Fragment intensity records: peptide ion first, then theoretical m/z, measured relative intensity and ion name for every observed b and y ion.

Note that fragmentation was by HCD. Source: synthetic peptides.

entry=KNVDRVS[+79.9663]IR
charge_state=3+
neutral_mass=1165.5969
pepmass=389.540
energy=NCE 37
m/z	Intensity	assignment
175.119	100	y1
243.145	3	b2
288.203	34	y2
342.214	2	b3
356.709	1	b6(2+)
413.203	1	y6(2+)
440.208	6	b7(2+)
457.241	4	b4
712.410	4	b6

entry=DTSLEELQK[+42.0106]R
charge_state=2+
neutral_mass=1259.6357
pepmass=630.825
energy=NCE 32
m/z	Intensity	assignment
175.119	11	y1
217.082	11	b2
304.114	11	b3
345.224	16	y2
417.198	4	b4
473.283	31	y3
479.272	1	y7(2+)
546.241	3	b5
586.367	35	y4
675.283	2	b6
715.410	63	y5
844.452	100	y6
957.536	26	y7
1044.568	28	y8

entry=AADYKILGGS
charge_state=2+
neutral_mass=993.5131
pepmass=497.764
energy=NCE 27
m/z	Intensity	assignment
106.050	19	y1
143.081	70	b2
163.071	14	y2
220.093	13	y3
258.108	26	b3
333.177	5	y4
369.213	2	y7(2+)
421.172	4	b4
426.727	3	y8(2+)
445.243	2	b9(2+)
446.261	6	y5
462.245	9	y9(2+)
549.267	2	b5
574.356	26	y6
662.351	14	b6
737.419	33	y7
775.435	23	b7
832.456	10	b8
852.446	100	y8
889.478	9	b9
923.483	15	y9

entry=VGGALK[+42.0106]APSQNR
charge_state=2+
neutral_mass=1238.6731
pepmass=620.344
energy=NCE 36
m/z	Intensity	assignment
157.097	5	b2
175.119	6	y1
214.119	19	b3
285.156	17	b4
289.162	3	y2
398.240	5	b5
417.220	2	y3
421.728	2	y7(2+)
504.252	4	y4
568.345	2	b6
601.305	100	y5
639.382	1	b7
672.342	92	y6
842.448	63	y7
955.532	23	y8
1026.569	2	y9
1083.591	3	y10
1140.612	7	y11

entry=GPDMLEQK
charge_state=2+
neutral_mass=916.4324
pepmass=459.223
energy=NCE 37
m/z	Intensity	assignment
147.113	38	y1
155.081	65	b2
270.108	100	b3
275.171	52	y2
401.149	3	b4
404.214	25	y3
430.713	12	y7(2+)
517.298	41	y4
648.339	33	y5
763.365	59	y6

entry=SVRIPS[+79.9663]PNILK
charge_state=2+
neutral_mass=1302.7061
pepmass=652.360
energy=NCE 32
m/z	Intensity	assignment
147.113	70	y1
187.108	7	b2
260.197	79	y2
343.209	34	b3
373.281	12	y3
456.293	79	b4
466.223	18	b8(2+)
522.766	24	b9(2+)
584.377	100	y5
848.428	19	y7
931.440	40	b8
1044.524	35	b9
1157.608	21	b10

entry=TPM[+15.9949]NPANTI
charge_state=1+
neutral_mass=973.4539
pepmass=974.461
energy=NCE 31
m/z	Intensity	assignment
199.108	7	b2
233.150	3	y2
346.143	7	b3
347.193	5	y3
460.186	73	b4
515.282	100	y5
557.239	8	b5
628.276	29	b6
629.325	14	y6
742.319	20	b7
843.367	10	b8
873.413	11	y8

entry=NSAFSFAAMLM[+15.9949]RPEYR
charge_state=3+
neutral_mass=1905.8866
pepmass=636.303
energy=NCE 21
m/z	Intensity	assignment
202.082	29	b2
273.119	23	b3
338.182	2	y2
360.693	2	y5(2+)
420.188	7	b4
507.220	2	b5
556.273	3	y8(2+)
564.278	5	y4
591.792	9	y9(2+)
627.310	20	y10(2+)
700.844	26	y11(2+)
744.360	75	y12(2+)
817.895	100	y13(2+)
853.413	67	y14(2+)
896.929	7	y15(2+)

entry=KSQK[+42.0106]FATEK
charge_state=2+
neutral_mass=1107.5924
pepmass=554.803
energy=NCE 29
m/z	Intensity	assignment
147.113	63	y1
276.155	14	y2
377.203	9	y3
448.240	12	y4
595.309	16	y5
732.404	11	b6
765.414	25	y6
833.452	12	b7
893.473	14	y7
962.494	45	b8
980.505	100	y8

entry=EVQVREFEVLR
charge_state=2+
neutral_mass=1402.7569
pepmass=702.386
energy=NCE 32
m/z	Intensity	assignment
175.119	94	y1
229.118	8	b2
288.203	12	y2
357.177	18	b3
387.271	53	y3
456.245	1	b4
474.767	2	y7(2+)
509.254	9	b8(2+)
516.314	9	y4
524.301	9	y8(2+)
588.330	8	y9(2+)
612.346	11	b5
637.864	100	y10(2+)
663.382	38	y5
741.389	14	b6
792.425	35	y6
888.457	15	b7
1017.500	68	b8
1116.568	40	b9
1229.652	45	b10

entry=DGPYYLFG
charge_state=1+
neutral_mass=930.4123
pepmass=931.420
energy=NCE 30
m/z	Intensity	assignment
223.108	37	y2
270.108	91	b3
433.172	94	b4
499.255	5	y4
596.235	100	b5
709.319	32	b6
759.371	4	y6
856.388	4	b7

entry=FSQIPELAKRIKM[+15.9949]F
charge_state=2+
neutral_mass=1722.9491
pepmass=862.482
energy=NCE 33
m/z	Intensity	assignment
166.086	3	y1
235.108	5	b2
313.122	4	y2
363.166	50	b3
441.217	3	y3
476.250	10	b4
624.860	43	y10(2+)
681.402	4	y11(2+)
706.425	3	b12(2+)
710.402	3	y5
788.948	5	y13(2+)
838.497	4	y6
909.534	9	y7
1022.618	7	y8
1151.661	6	y9
1248.713	100	y10
1361.797	5	y11